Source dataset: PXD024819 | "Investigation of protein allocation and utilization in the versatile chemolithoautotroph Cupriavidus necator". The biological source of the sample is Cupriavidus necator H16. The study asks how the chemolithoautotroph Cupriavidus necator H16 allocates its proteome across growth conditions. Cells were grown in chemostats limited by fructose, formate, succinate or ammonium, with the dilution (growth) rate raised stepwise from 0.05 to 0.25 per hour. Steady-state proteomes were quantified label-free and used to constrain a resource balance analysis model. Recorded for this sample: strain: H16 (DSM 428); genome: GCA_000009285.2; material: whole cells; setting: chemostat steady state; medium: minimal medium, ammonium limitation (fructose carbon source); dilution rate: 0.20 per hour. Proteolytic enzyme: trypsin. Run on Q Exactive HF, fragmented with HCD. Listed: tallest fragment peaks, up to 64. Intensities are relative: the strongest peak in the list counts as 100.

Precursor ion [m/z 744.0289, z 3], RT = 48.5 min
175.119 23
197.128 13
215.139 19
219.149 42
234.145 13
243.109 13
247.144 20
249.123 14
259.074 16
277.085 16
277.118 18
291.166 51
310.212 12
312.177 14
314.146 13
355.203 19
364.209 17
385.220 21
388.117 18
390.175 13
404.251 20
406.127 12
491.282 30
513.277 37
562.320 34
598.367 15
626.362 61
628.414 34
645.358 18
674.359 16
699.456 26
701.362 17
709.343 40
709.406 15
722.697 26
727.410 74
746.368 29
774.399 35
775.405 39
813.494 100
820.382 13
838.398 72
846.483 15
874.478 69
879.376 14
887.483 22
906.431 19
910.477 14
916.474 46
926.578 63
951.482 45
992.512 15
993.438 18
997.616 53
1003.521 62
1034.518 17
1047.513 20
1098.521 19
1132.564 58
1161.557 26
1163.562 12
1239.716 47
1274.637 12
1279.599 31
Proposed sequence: RLDQITFEEM(ox)LEM(ox)ASLGSK
ID confidence: very high, 99%
Other contenders: -
Formula: C94H156N24O34S2; Calculated mass: 2229.0657 Da; Precursor error: -0.4 ppm; Share of listed intensity explained: 57%; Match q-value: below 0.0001; Residues the ladder does not order: R1-D3, E12-M13, S18-K19
Ions assigned: 197.128 internal-IT-H2O, 215.139 internal-IT, 234.145 y2, 249.123 internal-TF, 259.074 internal-EM(ox)-H2O, 277.085 internal-EM(ox), 277.118 internal-FE, 291.166 y3, 355.203 b6-H2O 2+, 364.209 b6 2+, 385.220 b3, 388.117 internal-EEM(ox)-H2O, 404.251 y4, 406.127 internal-EEM(ox), 491.282 y5, 513.277 b4, 562.320 y6, 598.367 a5, 626.362 b5, 645.358 y7-CH4SO, 709.406 b6-H2O, 722.697 p-CH4SO 3+, 727.410 b6, 774.399 y8-CH4SO, 820.382 y8-H2O, 838.398 y8, 846.483 a7, 874.478 b7, 887.483 y9-CH4SO, 951.482 y9, 1003.521 b8, 1034.518 y10-CH4SO, 1098.521 y10, 1132.564 b9, 1163.562 y11-CH4SO, 1279.599 b10
Likely also present: VFGGQAINAGGIIIR/2 at m/z 743.43, with 175.119 y1, 247.144 b2, 628.414 y6, 699.456 y7, 813.494 y8, 926.578 y9, 997.616 y10, 1239.716 y13